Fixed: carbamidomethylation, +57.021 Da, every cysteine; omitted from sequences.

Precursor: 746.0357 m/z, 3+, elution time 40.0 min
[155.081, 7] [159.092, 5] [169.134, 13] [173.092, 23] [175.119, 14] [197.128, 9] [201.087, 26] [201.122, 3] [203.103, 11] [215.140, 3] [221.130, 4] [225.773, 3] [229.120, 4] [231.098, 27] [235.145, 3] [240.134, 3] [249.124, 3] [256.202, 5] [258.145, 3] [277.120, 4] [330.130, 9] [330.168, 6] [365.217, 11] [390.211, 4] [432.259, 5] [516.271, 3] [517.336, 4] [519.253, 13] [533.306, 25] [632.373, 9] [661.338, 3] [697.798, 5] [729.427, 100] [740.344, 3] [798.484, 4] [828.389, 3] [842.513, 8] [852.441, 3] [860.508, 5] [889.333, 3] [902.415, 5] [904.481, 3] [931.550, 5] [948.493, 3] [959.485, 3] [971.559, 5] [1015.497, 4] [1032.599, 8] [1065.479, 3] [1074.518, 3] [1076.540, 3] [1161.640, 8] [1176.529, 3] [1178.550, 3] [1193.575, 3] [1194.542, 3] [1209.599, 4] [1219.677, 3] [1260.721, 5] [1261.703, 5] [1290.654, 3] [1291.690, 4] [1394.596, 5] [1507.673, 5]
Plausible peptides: {"AEEYGSHDKTFEIPVTGTVR": 0.99}
Modified residues: none
Chemical formula: C98H150N26O34
Calculated mass: 2235.0808 Da
Error: +2.0 ppm
Explained intensity: 61%
Cleavages seen: 11 of 19
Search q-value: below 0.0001
Taxon: Streptomyces peucetius
Precursor neutral mass: 2235.085 Da
Residues whose order the peaks leave open: A1-E2, Y4-D8, T10-F11, G17-V19
Identified fragments: 169.13 = internal-PV-28, 173.09 = a2, 175.12 = y1, 197.13 = internal-PV, 201.09 = b2, 201.12 = internal-VT, 221.13 = internal-TF-28, 240.13 = internal-VTG-18, 249.12 = internal-TF, 258.15 = internal-VTG, 277.12 = internal-FE, 330.13 = b3, 365.22 = y7^2, 432.26 = y4, 533.31 = y5, 632.37 = y6, 697.80 = b12^2, 729.43 = y7, 842.51 = y8, 889.33 = b8, 971.56 = y9, 1074.52 = y19-17^2, 1219.68 = y11, 1394.60 = b12, 1507.67 = b13
Likely co-fragmented peptide: TEVETALTELKEK (2+), giving 231.10 = b2, 330.17 = b3, 517.34 = y4, 860.51 = y7, 931.55 = y8, 1032.60 = y9, 1161.64 = y10

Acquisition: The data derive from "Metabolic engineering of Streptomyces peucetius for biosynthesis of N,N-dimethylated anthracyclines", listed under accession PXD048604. Source species: Streptomyces peucetius subsp. caesius. The digestion used trypsin. The fragmentation method was HCD, and the measurements were made on Q Exactive HF.